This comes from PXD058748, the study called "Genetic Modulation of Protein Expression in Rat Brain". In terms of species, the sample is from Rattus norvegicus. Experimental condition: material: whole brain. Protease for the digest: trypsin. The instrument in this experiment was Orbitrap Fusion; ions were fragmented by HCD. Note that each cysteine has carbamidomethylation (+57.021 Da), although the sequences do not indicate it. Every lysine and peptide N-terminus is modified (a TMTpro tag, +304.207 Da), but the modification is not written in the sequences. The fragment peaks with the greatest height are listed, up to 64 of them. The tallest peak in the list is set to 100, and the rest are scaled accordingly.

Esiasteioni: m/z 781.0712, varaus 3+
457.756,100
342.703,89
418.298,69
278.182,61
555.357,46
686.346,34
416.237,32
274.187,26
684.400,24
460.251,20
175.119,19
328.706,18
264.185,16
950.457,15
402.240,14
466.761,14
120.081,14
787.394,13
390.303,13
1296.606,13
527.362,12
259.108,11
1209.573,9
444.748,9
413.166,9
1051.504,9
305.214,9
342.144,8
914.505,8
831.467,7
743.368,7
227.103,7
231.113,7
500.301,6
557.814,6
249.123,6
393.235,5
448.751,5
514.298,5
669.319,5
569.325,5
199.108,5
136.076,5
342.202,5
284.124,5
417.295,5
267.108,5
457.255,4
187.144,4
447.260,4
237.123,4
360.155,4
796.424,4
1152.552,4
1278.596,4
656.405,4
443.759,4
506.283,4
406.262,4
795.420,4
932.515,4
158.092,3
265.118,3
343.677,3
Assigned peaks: 175.12: y1 +R, 274.19: y2 +V, 460.25: y4 +GE, 686.35: y6 +PE, 343.68: y6(2+), 787.39: y7 +T, 950.46: y8 +Y, 1051.50: y9 +T, 1152.55: y10 +T, 1209.57: y11 +G, 1296.61: y12 +S, 418.30: b1 +L, 555.36: b2 +H, 278.18: b2(2+), 684.40: b3 +E, 342.70: b3(2+), 831.47: b4 +F, 416.24: b4(2+), 932.52: b5 +T, 466.76: b5(2+), 158.09: y1-17, 669.32: y6-17, 1278.60: y12-18, 914.51: b5-18, 457.76: b5-18(2+), 514.30: b6-18(2+), 557.81: b7-18(2+), 390.30: a1, 527.36: a2, 656.41: a3, 199.11: internal TP, 227.10: internal PE, 231.11: internal FT-18, 237.12: internal TY-28, 249.12: internal FT, 265.12: internal TY, 267.11: internal HE, 284.12: internal PEG, 413.17: internal PEGE, 120.08: immonium F, 136.08: immonium Y, 305.21: whole tag
Call: LHEFTISGTTYTPEGEVR [99%]
From protein: Sarcoplasmic/endoplasmic reticulum calcium ATPase 3 (Atp2a3, P18596); Position in protein: 379-396; Organism: Rattus norvegicus; Measured neutral mass: 2340.192 Da; Order not fixed by the main ion series: P13-E14, G15-E16